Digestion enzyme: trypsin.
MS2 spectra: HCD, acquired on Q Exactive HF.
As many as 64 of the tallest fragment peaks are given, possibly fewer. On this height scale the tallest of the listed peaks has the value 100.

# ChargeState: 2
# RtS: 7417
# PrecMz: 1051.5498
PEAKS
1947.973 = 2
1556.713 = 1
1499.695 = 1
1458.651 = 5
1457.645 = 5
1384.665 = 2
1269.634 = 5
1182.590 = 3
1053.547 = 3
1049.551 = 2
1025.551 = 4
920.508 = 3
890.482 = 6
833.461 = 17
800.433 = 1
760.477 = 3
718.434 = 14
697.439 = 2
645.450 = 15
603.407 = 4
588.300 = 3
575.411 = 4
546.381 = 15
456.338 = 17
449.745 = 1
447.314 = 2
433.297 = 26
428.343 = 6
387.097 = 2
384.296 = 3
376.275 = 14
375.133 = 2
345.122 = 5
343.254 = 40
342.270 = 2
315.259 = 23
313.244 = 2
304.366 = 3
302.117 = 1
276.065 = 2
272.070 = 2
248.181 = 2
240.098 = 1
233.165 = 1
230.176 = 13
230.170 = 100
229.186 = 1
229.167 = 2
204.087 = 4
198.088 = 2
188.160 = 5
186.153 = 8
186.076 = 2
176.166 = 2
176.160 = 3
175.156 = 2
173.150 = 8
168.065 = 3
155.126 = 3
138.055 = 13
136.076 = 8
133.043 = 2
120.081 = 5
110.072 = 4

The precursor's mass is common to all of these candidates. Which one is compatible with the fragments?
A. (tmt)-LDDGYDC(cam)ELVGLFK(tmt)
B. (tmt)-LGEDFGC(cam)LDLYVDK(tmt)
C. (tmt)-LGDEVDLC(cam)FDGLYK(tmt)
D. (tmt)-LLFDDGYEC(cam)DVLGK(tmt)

Answer: D

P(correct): 99%
Peak annotations: 120.081 immonium F | 133.043 immonium C(cam) | 136.076 immonium Y | 230.170 tag ion | 276.065 int(C(cam)D) | 315.259 a1 | 343.254 b1 | 375.133 int(C(cam)DV) | 376.275 y1 | 428.343 a2 | 433.297 y2 | 456.338 b2 | 546.381 y3 | 575.411 a3 | 603.407 b3 | 645.450 y4 | 718.434 b4 | 760.477 y5 | 833.461 b5 | 890.482 b6 | 920.508 y6 | 1025.551 a7 | 1049.551 y7 | 1053.547 b7 | 1182.590 b8 | 1269.634 y9 | 1384.665 y10 | 1457.645 b10 | 1458.651 b10+i | 1499.695 y11 | 1556.713 b11